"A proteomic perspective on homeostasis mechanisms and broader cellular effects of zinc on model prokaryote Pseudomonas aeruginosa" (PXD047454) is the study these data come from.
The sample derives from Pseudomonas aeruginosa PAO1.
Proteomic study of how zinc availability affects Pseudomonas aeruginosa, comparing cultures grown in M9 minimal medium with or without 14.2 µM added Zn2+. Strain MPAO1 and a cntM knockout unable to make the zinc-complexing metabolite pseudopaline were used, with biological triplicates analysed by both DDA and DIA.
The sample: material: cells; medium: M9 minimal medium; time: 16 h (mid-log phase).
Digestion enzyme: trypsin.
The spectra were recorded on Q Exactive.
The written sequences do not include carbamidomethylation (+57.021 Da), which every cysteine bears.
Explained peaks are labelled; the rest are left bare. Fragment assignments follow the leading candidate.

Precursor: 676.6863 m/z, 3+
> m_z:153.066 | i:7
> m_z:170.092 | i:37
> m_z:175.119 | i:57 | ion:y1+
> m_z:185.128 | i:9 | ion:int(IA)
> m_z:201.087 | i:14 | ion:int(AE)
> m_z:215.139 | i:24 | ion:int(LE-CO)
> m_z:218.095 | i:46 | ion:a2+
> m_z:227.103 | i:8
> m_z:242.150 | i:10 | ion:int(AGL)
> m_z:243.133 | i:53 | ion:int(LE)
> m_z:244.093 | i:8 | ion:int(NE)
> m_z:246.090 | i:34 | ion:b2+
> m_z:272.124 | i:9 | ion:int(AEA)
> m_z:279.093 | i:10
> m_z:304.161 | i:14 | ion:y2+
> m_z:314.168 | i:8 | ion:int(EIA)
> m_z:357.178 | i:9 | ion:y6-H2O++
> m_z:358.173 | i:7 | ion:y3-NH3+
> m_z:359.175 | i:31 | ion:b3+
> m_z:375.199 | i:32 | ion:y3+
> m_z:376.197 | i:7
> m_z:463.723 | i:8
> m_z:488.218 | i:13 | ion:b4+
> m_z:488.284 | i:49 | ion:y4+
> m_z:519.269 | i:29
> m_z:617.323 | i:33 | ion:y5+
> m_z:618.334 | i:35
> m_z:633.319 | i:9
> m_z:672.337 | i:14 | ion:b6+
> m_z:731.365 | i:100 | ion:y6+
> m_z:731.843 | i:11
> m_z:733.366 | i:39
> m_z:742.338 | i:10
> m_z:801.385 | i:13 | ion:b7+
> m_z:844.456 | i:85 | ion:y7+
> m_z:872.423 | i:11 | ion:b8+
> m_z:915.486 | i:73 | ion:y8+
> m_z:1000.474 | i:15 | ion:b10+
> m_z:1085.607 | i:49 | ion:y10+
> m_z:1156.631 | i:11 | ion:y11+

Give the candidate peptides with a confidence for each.
NMLEIAEAAGLALNEIAER
Probability: 99%

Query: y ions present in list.
y1, y2, y3, y4, y5, y6, y7, y8, y10 and y11.